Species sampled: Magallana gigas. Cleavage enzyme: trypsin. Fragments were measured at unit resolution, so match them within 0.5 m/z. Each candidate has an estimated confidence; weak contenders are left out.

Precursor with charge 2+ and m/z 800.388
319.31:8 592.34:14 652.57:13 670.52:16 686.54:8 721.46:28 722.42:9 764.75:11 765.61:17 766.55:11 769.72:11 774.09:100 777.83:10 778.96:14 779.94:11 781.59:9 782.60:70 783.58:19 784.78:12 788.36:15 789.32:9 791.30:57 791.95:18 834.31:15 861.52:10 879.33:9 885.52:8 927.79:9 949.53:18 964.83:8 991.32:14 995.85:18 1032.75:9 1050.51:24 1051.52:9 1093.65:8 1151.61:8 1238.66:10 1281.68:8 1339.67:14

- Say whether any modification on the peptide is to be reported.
  Yes, the following: carbamidomethylation on C10.

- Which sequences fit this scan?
  FLTSTTDIEC(cam)IGSR
Posterior probability: 0.99
Other possibilities: none close

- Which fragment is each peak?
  {"y_3+": 319.31, "y_5+": 592.34, "y_12++": 670.52, "y_6+": 721.46, "y_6+ M+1": 722.42, "parent-H2O++": 791.30, "b_8-H2O+": 861.52, "y_8+": 949.53, "y_9+": 1050.51, "y_9+ M+1": 1051.52, "y_10+": 1151.61, "y_11+": 1238.66, "b_11+": 1281.68, "y_12+": 1339.67}